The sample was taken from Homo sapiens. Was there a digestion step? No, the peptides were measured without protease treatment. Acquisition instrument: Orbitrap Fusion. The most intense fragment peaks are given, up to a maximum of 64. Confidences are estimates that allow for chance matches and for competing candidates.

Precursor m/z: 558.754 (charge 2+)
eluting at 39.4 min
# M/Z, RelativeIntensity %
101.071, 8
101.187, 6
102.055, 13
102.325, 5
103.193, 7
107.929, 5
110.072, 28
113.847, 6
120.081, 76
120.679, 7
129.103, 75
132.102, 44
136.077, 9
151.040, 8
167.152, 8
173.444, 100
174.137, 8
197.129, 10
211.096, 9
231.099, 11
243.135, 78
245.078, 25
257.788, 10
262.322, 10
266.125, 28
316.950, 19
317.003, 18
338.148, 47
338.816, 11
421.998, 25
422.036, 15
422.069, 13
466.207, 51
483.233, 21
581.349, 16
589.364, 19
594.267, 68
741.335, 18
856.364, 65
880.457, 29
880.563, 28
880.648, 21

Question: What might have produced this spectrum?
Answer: AEHQQFDEL
Estimated confidence: secure, 99%

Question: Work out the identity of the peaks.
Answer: 101.071: imm Q, 102.055: imm E, 110.072: imm H, 120.081: imm F, 132.102: y1, 243.135: y2-H2O, 245.078: internal-DE, 266.125: internal-HQ, 338.148: b3, 466.207: b4, 594.267: b5, 741.335: b6, 856.364: b7